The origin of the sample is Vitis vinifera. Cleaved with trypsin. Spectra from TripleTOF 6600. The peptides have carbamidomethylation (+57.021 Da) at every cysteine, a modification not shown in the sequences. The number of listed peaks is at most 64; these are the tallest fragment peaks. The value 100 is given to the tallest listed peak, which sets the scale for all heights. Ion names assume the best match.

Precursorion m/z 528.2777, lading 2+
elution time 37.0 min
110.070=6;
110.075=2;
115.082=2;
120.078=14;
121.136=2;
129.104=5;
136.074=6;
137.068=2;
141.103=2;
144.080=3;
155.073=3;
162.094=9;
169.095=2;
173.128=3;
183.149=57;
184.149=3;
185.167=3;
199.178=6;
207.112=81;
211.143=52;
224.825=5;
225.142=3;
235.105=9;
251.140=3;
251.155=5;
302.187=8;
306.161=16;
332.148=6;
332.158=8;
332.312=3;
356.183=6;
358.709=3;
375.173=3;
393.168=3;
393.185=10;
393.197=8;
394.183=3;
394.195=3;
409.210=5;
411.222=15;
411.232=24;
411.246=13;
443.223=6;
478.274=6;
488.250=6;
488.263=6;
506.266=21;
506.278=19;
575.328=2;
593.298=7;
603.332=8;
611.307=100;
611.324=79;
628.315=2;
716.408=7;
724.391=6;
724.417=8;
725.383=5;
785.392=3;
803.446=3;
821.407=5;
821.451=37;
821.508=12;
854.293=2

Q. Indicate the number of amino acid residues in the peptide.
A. It contains 10 residues.

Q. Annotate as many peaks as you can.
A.
mz,ion
356.183,y(3) +HLS
443.223,y(4) +S
611.307,y(6) +PA
306.161,y(6)^2
724.391,y(7) +L
821.451,y(8) +P
411.232,y(8)^2
235.105,b(2) +SF
332.158,b(3) +P
593.298,y(6)-H2O
803.446,y(8)-H2O
207.112,a(2)
141.103,PA-CO internal
169.095,PA internal
183.149,PL-CO internal
211.143,PL internal
393.185,PASH internal
409.210,ASHL internal
506.266,PASHL internal
110.070,H immonium
120.078,F immonium
184.149,PL-CO internal iso1
394.183,PASH internal iso1
394.195,PASH internal iso1
725.383,y(7) iso1

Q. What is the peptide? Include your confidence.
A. {"SFPLPASHLS": "99%"}

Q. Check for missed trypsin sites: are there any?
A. No missed sites.